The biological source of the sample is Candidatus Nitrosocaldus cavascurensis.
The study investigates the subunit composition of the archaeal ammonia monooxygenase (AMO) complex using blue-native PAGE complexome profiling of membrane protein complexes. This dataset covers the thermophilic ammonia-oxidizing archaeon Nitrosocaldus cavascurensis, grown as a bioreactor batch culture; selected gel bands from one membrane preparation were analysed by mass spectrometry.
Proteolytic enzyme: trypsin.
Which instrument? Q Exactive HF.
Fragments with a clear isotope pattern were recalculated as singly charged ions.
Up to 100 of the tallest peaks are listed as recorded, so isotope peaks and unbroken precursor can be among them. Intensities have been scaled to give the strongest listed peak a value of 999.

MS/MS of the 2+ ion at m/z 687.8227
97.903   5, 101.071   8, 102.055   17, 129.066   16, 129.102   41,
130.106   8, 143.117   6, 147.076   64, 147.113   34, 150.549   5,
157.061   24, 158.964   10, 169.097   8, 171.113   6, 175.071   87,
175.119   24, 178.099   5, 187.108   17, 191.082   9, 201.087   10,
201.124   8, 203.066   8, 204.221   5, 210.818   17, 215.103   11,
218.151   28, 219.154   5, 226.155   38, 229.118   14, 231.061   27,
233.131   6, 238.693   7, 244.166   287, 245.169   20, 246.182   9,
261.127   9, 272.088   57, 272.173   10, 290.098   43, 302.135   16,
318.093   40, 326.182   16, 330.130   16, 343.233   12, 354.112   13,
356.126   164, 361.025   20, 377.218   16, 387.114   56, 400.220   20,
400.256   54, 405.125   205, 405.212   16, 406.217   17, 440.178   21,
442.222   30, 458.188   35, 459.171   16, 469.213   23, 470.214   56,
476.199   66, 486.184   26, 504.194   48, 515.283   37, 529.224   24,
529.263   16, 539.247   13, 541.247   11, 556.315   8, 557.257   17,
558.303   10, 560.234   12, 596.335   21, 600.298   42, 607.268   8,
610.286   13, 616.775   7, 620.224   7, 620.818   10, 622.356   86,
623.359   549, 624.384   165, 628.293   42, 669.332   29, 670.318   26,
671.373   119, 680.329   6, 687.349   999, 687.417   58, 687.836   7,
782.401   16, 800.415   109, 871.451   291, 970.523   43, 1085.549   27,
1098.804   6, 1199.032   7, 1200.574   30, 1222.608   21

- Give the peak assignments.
  147.113: y1 | 244.166: y2 | 343.233: y3 | 400.256: y4 | 515.283: y5 | 671.373: y7 | 800.415: y8 | 871.451: y9 | 970.523: y10 | 1085.549: y11 | 1200.574: y12 | 175.071: b2 | 290.098: b3 | 405.125: b4 | 504.194: b5 | 129.102: y1-H2O | 226.155: y2-H2O | 596.335: y6-H2O | 782.401: y8-H2O | 157.061: b2-H2O | 272.088: b3-H2O | 387.114: b4-H2O | 486.184: b5-H2O | 147.076: a2 | 476.199: a5 | 143.117: int. VA-CO | 171.113: int. VA | 187.108: int. DV-CO | 201.087: int. AE | 203.066: int. SD | 215.103: int. DV | 231.061: int. DD | 318.093: int. SDD | 330.130: int. DDV | 102.055: E immonium | 130.106: y1-H2O M+1 | 245.169: y2 M+1

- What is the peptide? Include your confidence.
  SSDDVAEGVDGVPK (99%)